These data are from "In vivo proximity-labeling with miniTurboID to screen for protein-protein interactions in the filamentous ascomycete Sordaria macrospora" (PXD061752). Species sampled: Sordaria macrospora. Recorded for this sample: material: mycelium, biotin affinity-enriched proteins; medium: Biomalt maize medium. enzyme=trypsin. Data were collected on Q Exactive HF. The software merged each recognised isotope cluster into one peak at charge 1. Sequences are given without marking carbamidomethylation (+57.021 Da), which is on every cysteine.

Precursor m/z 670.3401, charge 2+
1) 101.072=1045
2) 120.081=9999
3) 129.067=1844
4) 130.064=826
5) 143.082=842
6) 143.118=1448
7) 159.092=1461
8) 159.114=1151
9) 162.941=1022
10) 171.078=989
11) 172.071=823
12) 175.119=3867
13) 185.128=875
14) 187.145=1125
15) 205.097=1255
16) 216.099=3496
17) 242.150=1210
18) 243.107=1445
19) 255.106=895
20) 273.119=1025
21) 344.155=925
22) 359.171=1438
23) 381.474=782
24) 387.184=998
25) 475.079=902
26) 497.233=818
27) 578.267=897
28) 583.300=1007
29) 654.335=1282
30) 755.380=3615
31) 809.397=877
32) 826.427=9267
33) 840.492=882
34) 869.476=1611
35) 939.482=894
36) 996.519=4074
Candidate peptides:
1. AGNTGIATAFFNR	0.99
PTMs: none; Elemental formula: C59H90N18O18; Calculated monoisotopic mass: 1338.6680 Da; Bond coverage: 8 of 12; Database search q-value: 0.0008; Source protein: ATP-dependent RNA helicase DED1 (SMACR_04056, A0A8S8ZYC0); Position in protein: 554-566; Residues whose order the peaks leave open: A1-G2, G5-I6, F10-N12
Assignments: y1 175.119, y4 583.300, y5 654.335, y6 755.380, y7 826.427, y9 996.519, b2 129.067, b3 243.107, b4 344.155, y7-NH3 809.397, b6-NH3 497.233, a2 101.072, int. GN 172.071, int. IA 185.128, int. NT 216.099, int. GIA 242.150, int. GNT 273.119, Imm-F 120.081